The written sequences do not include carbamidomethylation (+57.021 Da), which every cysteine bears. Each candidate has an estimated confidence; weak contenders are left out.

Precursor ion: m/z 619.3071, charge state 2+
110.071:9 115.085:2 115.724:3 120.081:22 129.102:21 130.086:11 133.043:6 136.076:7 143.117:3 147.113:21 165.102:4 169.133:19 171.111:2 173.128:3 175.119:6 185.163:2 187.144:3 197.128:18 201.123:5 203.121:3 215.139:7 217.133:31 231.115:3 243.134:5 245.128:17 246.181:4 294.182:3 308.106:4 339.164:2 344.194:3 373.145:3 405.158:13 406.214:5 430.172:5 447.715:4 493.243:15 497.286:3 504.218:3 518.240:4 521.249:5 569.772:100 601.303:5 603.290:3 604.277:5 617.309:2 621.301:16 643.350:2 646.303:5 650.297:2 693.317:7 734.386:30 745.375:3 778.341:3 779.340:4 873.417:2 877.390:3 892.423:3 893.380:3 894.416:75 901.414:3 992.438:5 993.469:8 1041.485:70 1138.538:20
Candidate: VPFCLQSCVK
Probability correct: 99%
Error: +0.1 ppm
Explained intensity: 81%
Cleavages seen: 9 of 9
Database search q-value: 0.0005
Measured neutral mass: 1236.600 Da
Residues the ladder does not order: none
Ions assigned: [(120.081, "F immonium"), (129.102, "y1-H2O"), (130.086, "y1-NH3"), (133.043, "C(cam) immonium"), (147.113, "y1"), (169.133, "a2"), (197.128, "b2"), (217.133, "int PF-CO"), (245.128, "int PF"), (246.181, "y2"), (308.106, "int FC"), (344.194, "b3"), (405.158, "int PFC"), (406.214, "y3"), (447.715, "y7^2"), (493.243, "y4"), (518.240, "int PFCL"), (521.249, "y8^2"), (569.772, "y9^2"), (603.290, "y5-H2O"), (604.277, "y5-NH3"), (617.309, "b5"), (621.301, "y5"), (646.303, "int PFCLQ"), (734.386, "y6"), (745.375, "b6"), (877.390, "y7-NH3"), (894.416, "y7"), (992.438, "b8"), (1041.485, "y8"), (1138.538, "y9")]

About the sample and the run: The study covers Homo sapiens and Mus musculus. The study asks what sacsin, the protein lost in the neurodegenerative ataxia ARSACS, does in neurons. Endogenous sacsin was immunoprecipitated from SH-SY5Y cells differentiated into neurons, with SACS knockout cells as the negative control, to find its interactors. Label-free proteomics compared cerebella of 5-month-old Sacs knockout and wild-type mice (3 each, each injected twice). Recorded for this sample: strain: C57BL/6; material: cerebellum; genotype: wild type; extract: whole tissue lysate (8 M urea); method: Orbitrap Exploris 480. The peptides result from digestion with trypsin. The experiment used HCD for fragmentation.